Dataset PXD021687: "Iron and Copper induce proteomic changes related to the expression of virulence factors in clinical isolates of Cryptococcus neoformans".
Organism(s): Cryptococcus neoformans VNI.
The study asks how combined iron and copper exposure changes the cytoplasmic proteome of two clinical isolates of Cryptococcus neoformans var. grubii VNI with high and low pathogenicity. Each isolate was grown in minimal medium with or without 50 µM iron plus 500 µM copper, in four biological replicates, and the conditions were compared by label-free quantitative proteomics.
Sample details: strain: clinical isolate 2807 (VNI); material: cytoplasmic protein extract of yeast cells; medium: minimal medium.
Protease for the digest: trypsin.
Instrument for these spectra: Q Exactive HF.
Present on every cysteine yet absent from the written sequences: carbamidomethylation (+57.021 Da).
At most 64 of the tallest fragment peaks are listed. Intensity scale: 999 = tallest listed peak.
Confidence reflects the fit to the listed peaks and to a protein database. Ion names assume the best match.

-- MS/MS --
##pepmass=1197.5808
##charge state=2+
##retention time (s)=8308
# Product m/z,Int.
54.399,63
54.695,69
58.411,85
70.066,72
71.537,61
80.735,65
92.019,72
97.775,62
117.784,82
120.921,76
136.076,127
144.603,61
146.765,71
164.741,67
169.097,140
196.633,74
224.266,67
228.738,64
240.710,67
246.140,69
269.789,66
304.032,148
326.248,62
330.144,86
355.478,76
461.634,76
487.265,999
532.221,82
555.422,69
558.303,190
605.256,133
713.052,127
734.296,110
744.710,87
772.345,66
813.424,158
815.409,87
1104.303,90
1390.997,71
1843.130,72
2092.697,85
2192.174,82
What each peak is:
487.265 y4
558.303 y5
813.424 y8
169.097 b2
605.256 b6
734.296 b7
70.066 imm P
136.076 imm Y
Assignment: APYSADEILEYLDTPASAPGWK - very likely
Mods: none
Monoisotopic mass: 2393.1427 Da
Explained intensity: 43%
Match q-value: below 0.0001
Order taken from the database: A1-P2, Y3-D6, I8-T14, P15-S17, P19-K22